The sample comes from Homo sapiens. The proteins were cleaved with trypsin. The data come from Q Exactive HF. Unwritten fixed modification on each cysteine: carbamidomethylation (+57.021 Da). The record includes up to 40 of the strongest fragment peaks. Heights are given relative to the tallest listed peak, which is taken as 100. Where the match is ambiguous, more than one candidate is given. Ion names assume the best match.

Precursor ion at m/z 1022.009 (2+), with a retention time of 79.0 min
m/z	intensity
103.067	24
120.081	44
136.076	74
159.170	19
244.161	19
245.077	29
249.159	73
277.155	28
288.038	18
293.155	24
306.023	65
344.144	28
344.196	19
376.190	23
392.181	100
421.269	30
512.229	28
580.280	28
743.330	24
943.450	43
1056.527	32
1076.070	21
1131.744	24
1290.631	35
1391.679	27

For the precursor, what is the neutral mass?
Subtract 1.00728 from the m/z and multiply the result by 2: 2042.003 Da.

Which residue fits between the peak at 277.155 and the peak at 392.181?
It works out to 115.026, which fits aspartate (D) (residue mass 115.027).

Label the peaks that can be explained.
y5	580.280
y6	743.330
y8	943.450
y9	1056.527
y11	1290.631
y12	1391.679
b2	277.155
b3	392.181
a2	249.159
immonium F	120.081
immonium Y	136.076

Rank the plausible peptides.
YLDLFTSFISLYNTSMK
Estimated confidence: high, 99%
Other contenders: none

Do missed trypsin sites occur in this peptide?
Missed cleavages: none.